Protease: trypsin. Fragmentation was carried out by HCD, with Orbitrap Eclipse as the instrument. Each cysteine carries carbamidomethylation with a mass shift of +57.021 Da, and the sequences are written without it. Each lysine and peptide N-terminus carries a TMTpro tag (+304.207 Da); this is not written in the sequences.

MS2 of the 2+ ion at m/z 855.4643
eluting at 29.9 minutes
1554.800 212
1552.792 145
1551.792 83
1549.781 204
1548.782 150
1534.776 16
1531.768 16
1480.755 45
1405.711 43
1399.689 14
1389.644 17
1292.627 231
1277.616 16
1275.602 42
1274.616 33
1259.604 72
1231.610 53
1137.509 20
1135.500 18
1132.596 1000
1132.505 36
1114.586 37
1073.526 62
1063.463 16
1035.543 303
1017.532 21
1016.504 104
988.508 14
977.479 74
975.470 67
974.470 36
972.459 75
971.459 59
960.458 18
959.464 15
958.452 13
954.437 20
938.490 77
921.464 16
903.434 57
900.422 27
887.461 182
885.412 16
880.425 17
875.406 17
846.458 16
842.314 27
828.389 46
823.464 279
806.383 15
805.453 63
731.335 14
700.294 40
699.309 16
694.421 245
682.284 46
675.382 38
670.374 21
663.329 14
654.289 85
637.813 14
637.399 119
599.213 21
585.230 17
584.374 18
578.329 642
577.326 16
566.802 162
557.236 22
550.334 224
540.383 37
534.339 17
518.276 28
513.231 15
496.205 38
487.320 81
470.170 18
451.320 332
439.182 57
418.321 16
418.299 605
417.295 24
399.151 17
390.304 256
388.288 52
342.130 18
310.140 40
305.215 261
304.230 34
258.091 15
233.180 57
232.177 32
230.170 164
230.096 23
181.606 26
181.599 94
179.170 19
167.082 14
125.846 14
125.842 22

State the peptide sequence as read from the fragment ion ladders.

Precursor m/z 855.4643 at 2+ works out to 1708.914 Da neutral mass.

y series, read from the C-terminus, starting from water plus a proton (19.018):
y1 451.320: +432.302 = K(+304.21)
y2 637.399: +186.079 = W
y3 694.421: +57.022 = G
y4 823.464: +129.043 = E
y5 938.490: +115.026 = D
y6 1035.543: +97.053 = P
y7 1132.596: +97.053 = P
y8 1292.627: +160.031 = C(+57.02)
Final y -> MH+: 417.29 = L/I with the terminal +304.21

The b series goes from the N-terminus, and its starting value is a proton (1.007):
b1 418.299: +417.292 = L/I with the terminal +304.21
b2 578.329: +160.030 = C(+57.02)
b3 675.382: +97.053 = P
b5 887.461: +212.079 = a gap that could be D + P
b6 1016.504: +129.043 = E
b7 1073.526: +57.022 = G
b8 1259.604: +186.078 = W
Remaining mass between the last b ion and MH+ - H2O: 432.31 = K(+304.21)

The assignment is LCPPDEGWK, and calculation gives its mass as 1708.910 Da. Note that the steps do not separate L from I.

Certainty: 0.99
Marked peaks: 451.320 y1 | 637.399 y2 | 694.421 y3 | 823.464 y4 | 938.490 y5 | 1035.543 y6 | 518.276 y6^2 | 1132.596 y7 | 566.802 y7^2 | 1292.627 y8 | 418.299 b1 | 578.329 b2 | 675.382 b3 | 887.461 b5 | 1016.504 b6 | 1073.526 b7 | 1259.604 b8 | 805.453 y4-H2O | 921.464 y5-NH3 | 1017.532 y6-H2O | 1114.586 y7-H2O | 1274.616 y8-H2O | 1275.602 y8-NH3 | 637.813 y8-H2O^2 | 390.304 a1 | 550.334 a2 | 988.508 a6 | 1231.610 a8 | 846.458 precursor-H2O^2 | 230.096 internal-CP-CO | 258.091 internal-CP | 310.140 internal-PPD | 342.130 internal-PDE | 399.151 internal-PDEG | 439.182 internal-PPDE | 470.170 internal-CPPD | 496.205 internal-PPDEG | 585.230 internal-PDEGW | 682.284 internal-PPDEGW | 305.215 intact tag